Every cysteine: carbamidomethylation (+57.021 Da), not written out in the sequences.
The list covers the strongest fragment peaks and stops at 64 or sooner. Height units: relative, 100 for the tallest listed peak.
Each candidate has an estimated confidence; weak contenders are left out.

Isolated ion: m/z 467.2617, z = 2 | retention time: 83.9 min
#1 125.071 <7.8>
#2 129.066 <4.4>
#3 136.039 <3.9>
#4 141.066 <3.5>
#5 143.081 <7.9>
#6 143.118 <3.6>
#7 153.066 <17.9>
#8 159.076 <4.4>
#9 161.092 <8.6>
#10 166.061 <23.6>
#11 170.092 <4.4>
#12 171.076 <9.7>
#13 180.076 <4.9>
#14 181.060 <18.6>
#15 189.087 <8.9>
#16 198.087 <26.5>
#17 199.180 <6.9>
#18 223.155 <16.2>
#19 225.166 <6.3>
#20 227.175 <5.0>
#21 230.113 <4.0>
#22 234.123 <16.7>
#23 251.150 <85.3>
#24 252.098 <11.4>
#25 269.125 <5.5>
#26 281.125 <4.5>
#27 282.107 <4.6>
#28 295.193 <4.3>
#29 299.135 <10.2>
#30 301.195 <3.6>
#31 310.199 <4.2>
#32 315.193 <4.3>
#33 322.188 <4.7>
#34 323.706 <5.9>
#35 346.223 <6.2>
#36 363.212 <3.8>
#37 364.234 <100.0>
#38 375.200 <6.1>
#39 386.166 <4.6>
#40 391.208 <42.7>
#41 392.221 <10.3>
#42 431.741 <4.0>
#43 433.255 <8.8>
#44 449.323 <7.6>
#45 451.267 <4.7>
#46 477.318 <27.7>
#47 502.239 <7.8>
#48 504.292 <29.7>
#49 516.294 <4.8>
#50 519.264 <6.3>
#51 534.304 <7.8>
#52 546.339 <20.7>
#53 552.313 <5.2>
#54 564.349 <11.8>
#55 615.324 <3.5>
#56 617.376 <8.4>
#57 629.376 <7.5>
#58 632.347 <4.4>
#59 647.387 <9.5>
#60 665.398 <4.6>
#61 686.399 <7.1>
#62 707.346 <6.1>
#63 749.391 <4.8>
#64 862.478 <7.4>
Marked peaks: 322.19 (y2) | 299.14 (b4) | 386.17 (b5) | 617.38 (y5-18) | 281.13 (b4-18)
Interpretation: GPGSSLIFR
Est. probability: 90%
Chemical formula: C42H68N12O12
Precursor error: +0.9 ppm
Bond coverage: 3 of 8
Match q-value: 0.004
Source protein: Phosphatidylinositol 4-phosphate 5-kinase-like protein 1 (PIP5KL1, Q5T9C9)
Taxon: Homo sapiens
Residues the ladder does not order: G1-S4, F8-R9

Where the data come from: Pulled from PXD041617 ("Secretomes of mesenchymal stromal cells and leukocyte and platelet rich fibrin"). Sample origin: Homo sapiens. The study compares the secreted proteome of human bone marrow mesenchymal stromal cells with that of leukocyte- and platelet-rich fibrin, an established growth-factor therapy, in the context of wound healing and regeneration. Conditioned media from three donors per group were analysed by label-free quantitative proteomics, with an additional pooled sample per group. The peptides result from digestion with trypsin. Spectra from LTQ Orbitrap Elite, fragmentation method HCD.